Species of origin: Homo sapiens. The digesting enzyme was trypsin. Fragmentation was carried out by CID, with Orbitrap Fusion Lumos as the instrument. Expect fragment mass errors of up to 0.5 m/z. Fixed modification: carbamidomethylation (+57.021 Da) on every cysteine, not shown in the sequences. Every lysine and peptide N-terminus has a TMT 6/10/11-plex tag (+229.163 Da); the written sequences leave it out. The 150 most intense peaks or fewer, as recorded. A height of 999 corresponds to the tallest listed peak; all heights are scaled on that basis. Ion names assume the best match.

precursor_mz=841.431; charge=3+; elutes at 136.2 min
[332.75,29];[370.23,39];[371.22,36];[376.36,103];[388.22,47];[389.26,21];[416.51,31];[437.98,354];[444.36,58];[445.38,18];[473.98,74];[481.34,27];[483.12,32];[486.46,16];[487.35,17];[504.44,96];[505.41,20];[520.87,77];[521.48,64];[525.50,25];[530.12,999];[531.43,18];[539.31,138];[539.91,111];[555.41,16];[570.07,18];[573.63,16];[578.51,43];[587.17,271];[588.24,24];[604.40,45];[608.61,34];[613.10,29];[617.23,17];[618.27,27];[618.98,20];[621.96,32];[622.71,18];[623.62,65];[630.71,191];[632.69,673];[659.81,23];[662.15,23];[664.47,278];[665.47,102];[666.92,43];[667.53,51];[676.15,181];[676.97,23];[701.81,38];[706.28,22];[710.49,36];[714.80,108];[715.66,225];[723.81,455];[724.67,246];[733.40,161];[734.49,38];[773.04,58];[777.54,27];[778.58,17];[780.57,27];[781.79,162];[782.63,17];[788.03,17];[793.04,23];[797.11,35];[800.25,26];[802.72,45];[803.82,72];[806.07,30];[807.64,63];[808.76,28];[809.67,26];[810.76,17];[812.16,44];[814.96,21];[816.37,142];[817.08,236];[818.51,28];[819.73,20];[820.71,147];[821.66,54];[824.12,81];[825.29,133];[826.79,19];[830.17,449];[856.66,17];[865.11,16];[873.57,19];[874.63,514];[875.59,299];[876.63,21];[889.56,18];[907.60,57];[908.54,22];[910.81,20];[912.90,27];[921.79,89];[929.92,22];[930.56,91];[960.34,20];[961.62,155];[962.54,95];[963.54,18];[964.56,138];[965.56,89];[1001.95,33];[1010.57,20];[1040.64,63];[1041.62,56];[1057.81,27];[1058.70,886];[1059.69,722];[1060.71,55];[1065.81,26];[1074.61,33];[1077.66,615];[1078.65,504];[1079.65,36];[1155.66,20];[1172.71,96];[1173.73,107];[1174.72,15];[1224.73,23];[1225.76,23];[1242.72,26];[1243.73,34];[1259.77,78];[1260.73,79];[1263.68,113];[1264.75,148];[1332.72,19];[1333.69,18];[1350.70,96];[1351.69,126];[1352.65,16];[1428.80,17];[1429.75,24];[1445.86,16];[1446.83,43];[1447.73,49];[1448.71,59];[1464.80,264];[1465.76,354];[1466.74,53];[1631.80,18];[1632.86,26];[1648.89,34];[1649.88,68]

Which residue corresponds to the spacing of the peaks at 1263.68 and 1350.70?
Spacing 87.02 -> serine (S), residue mass 87.03.

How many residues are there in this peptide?
Residue count: 18.

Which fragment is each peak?
376.36 -> y_1 | 437.98 -> y_5^2 | 444.36 -> b_2 | 445.38 -> b_2 13C | 504.44 -> y_2 | 505.41 -> y_2 13C | 530.12 -> y_7^2 | 587.17 -> y_8^2 | 604.40 -> b_3 | 630.71 -> y_9^2 | 632.69 -> b_9^2 | 664.47 -> y_3 | 665.47 -> y_3 13C | 676.15 -> b_10^2 | 723.81 -> y_10^2 | 733.40 -> b_4 | 734.49 -> b_4 13C | 777.54 -> y_4 | 778.58 -> y_4 13C | 781.79 -> b_12^2 | 825.29 -> b_13^2 | 874.63 -> y_5 | 875.59 -> y_5 13C | 907.60 -> b_6 | 908.54 -> b_6 13C | 961.62 -> y_6 | 962.54 -> y_6 13C | 964.56 -> b_7 | 965.56 -> b_7 13C | 1058.70 -> y_7 | 1059.69 -> y_7 13C | 1077.66 -> b_8 | 1078.65 -> b_8 13C | 1155.66 -> y_8-NH3 | 1172.71 -> y_8 | 1259.77 -> y_9 | 1263.68 -> b_9 | 1350.70 -> b_10 | 1445.86 -> y_10 | 1446.83 -> b_11-H2O | 1464.80 -> b_11 | 1648.89 -> b_13

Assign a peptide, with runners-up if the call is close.
* TICESSGIWSNPSPICQK | secure

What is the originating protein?
L-selectin (SELL, P14151), residues 301 to 318.

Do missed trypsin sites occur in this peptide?
None.

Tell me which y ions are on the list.
y1, y2, y3, y4, y5, y6, y7, y8, y9 and y10.